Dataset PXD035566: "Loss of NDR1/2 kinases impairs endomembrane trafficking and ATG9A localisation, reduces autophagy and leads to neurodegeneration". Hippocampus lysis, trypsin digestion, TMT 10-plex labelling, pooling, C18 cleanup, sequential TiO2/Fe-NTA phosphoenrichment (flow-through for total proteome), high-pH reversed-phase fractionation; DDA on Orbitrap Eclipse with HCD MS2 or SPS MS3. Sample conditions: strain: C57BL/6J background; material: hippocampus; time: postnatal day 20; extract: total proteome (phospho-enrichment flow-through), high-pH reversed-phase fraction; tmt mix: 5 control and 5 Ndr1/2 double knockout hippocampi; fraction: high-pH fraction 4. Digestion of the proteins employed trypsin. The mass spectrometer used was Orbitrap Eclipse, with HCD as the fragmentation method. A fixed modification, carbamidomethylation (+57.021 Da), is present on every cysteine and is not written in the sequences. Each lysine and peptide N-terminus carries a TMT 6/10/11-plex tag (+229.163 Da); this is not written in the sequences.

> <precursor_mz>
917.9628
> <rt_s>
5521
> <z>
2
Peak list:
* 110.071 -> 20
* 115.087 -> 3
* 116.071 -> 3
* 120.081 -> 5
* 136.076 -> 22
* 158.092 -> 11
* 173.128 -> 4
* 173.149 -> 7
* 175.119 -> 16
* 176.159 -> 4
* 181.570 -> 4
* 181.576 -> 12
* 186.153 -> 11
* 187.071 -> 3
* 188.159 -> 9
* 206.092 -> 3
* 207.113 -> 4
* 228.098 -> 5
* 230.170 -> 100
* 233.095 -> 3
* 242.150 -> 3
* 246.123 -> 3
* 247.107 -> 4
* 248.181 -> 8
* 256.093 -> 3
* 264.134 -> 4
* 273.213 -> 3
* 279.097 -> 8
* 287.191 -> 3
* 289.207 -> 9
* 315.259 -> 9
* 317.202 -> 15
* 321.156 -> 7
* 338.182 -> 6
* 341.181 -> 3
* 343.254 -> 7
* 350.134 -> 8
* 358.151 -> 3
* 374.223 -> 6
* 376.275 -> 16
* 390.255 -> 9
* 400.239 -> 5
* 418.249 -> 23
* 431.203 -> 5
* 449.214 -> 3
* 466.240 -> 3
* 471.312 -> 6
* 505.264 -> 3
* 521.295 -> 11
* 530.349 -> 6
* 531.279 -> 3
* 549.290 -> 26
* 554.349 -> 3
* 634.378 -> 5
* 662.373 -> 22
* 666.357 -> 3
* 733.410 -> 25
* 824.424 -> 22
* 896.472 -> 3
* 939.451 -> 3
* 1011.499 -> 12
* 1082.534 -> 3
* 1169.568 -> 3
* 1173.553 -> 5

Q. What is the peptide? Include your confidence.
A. STMLAYDASSIQYR - 99%

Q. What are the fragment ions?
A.
m/z 136.08: immonium Y
m/z 158.09: y1-NH3
m/z 175.12: y1
m/z 187.07: int DA
m/z 230.17: whole tag
m/z 233.10: int TM
m/z 242.15: int IQ
m/z 279.10: int YD
m/z 289.21: a1
m/z 317.20: b1
m/z 321.16: y2-NH3
m/z 338.18: y2
m/z 350.13: int AYD
m/z 390.26: a2
m/z 400.24: b2-H2O
m/z 418.25: b2
m/z 449.21: y3-NH3
m/z 466.24: y3
m/z 521.30: a3
m/z 531.28: b3-H2O
m/z 549.29: b3
m/z 634.38: a4
m/z 662.37: b4
m/z 666.36: y5
m/z 733.41: b5
m/z 824.42: y7
m/z 896.47: b6
m/z 939.45: y8
m/z 1011.50: b7
m/z 1082.53: b8
m/z 1169.57: b9
m/z 1173.55: y10

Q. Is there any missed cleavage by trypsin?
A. No missed cleavages.